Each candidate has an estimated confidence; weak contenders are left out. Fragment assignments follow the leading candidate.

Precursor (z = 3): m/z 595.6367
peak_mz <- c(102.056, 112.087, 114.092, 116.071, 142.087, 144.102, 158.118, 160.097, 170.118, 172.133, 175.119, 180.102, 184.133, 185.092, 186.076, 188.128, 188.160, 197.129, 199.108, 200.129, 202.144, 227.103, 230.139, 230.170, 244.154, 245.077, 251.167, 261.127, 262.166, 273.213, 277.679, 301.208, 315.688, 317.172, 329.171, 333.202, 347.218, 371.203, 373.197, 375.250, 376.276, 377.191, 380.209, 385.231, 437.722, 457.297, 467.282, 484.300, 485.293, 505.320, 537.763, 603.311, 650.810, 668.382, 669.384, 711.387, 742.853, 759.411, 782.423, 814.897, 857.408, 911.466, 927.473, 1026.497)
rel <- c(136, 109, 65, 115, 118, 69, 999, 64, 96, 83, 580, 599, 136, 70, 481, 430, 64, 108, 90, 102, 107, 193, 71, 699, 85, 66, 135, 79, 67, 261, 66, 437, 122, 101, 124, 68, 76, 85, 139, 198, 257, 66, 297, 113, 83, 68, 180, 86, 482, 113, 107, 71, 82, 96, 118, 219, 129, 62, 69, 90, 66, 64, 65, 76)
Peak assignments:
102.056	immonium E
112.087	immonium R-NH3
175.119	y1
230.170	intact tag
251.167	y4^2
273.213	a1
301.208	b1
315.688	y5^2
371.203	y6-H2O^2
380.209	y6^2
385.231	y3-NH3
437.722	y7^2
457.297	a3
467.282	b3-H2O
484.300	y4-NH3
485.293	b3
537.763	y9^2
650.810	y11^2
711.387	b5
742.853	y13^2
759.411	y6
782.423	b6
857.408	y7-NH3
911.466	b7
1026.497	b8
Hits:
1. (tmt)-APSPEAEDEEVARR | near certain, 99%
Mods: a TMT 6/10/11-plex tag on the N-terminus | Molecular formula: C71[13C]4H122N21[15N]O28 | Precursor mass error: -1.2 ppm | Intensity explained: 44% | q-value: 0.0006 | Protein: Retinol dehydrogenase 13 (Rdh13, Q8CEE7)

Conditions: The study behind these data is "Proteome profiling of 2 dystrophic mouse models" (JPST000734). The sample analysed here came from Mus musculus. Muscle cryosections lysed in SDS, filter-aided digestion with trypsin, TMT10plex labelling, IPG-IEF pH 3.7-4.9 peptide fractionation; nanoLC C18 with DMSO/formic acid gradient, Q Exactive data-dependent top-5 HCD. Peptides were generated by digestion with trypsin. Mass spectrometer Q Exactive, fragmentation HCD.